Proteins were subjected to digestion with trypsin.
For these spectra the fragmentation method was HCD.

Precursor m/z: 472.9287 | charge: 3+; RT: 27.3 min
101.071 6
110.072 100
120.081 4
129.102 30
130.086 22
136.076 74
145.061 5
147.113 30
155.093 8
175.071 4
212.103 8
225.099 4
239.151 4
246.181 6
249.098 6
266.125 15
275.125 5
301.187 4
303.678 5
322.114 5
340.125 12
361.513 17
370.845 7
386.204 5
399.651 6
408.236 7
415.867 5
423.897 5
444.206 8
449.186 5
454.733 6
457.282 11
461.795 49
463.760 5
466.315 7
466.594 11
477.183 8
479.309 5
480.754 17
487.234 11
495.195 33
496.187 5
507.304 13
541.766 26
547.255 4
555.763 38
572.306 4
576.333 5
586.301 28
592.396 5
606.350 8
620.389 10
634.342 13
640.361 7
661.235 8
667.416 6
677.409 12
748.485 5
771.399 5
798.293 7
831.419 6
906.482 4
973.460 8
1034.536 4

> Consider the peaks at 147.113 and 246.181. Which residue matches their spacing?
The distance between the peaks is 99.068, which fits the residue mass of valine (V), 99.068.

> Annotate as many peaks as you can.
147.113 -> y1; 246.181 -> y2; 457.282 -> y4; 667.416 -> y6; 461.795 -> y8²⁺; 576.333 -> y10²⁺; 640.361 -> y11²⁺; 266.125 -> b2; 495.195 -> b4; 480.754 -> b8²⁺; 586.301 -> b10²⁺; 129.102 -> y1-H2O; 130.086 -> y1-NH3; 249.098 -> b2-NH3; 477.183 -> b4-H2O; 212.103 -> int. PN; 466.315 -> int. VRPI; 101.071 -> Q immonium; 110.072 -> H immonium

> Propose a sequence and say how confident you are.
HQNDVRPIPNVK 99%

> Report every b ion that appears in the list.
b2, b4, b8 and b10.

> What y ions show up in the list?
y1, y2, y4, y6, y8, y10 and y11.

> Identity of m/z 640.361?
m/z 640.361, ion y11²⁺, the last 11 residues (QNDVRPIPNVK), charge 2+.

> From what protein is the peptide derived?
Kalirin (KALRN, O60229), residues 2964 to 2975.